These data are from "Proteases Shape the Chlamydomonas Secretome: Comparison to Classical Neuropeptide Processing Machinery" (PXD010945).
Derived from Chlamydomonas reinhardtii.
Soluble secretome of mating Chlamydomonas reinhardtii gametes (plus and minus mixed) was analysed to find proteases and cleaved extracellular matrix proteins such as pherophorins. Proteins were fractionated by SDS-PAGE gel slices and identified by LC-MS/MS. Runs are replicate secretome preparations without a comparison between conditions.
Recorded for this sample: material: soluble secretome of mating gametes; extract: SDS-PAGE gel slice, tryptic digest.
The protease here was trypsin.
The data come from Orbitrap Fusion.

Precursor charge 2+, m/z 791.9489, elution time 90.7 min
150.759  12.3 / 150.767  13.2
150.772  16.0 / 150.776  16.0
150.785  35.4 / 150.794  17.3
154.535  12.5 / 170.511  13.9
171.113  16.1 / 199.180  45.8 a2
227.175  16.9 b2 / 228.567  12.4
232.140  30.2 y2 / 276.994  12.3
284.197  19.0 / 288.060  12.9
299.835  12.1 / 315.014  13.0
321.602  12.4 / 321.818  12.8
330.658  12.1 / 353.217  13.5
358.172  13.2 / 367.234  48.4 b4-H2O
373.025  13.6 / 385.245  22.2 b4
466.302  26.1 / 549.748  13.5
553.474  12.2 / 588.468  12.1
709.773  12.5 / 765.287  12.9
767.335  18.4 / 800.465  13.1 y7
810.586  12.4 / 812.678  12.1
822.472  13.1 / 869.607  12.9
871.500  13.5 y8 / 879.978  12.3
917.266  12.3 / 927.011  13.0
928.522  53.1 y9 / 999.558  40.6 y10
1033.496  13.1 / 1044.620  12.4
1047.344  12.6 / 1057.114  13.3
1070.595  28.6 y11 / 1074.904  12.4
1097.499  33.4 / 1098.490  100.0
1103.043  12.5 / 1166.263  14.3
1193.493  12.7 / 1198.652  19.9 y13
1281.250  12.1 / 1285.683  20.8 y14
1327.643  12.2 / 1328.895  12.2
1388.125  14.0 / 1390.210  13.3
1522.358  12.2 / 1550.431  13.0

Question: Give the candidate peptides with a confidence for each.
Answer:
#1 LIASGAAAGAQVLLDGR - 99%

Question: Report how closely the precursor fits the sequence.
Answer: The theoretical value, m/z 791.9492, yields a relative error of -0.4 ppm.

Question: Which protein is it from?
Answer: methylmalonate-semialdehyde dehydrogenase (CoA acylating) (CHLRE_16g675650v5, A8J3L9), residues 367 to 383.

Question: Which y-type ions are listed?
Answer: y2, y7, y8, y9, y10, y11, y13 and y14.

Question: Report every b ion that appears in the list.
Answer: b2 and b4.